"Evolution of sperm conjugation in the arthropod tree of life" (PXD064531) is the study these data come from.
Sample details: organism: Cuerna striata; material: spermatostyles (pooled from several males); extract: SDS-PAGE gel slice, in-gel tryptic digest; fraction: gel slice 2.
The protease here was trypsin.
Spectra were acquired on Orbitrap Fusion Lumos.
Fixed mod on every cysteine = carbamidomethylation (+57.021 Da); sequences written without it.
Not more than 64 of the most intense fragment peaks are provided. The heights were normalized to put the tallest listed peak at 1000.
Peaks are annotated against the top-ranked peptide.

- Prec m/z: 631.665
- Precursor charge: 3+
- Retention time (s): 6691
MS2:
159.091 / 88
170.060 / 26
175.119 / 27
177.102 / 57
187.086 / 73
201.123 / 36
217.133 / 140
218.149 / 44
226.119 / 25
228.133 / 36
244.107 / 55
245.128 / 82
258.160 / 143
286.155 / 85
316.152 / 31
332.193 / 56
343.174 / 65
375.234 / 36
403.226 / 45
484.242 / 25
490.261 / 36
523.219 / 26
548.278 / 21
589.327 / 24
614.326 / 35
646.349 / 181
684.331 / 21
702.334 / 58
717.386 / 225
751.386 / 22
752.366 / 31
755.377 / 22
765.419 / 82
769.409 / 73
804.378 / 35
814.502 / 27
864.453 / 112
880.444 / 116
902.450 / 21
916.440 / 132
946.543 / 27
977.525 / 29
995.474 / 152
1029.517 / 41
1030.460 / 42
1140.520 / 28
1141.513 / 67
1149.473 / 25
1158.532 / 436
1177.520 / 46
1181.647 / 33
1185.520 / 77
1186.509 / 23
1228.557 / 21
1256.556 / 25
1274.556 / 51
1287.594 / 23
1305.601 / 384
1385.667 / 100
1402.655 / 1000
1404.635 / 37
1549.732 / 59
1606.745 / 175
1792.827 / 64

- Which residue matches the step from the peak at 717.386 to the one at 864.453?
  Difference 147.067, in line with phenylalanine (F) (residue mass 147.068).

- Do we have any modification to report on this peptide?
  Yes, report oxidation on M9.

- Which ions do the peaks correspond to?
  y1+ 175.119, y3+ 375.234, y4+ 490.261, y5+ 589.327, y6+ 646.349, y7+ 717.386, y8+ 864.453, b8+ 769.409, b9+ 916.440, b10+ 1029.517

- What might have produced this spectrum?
  LPGISETAM[+15.9949]IFAGVDVTR (prob. 99%)

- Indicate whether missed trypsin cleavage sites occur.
  None.

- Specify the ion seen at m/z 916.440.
  That's b9+ at m/z 916.440, in other words the first 9 residues (LPGISETAM), charge 1+.

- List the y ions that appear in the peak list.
  y1, y3, y4, y5, y6, y7 and y8.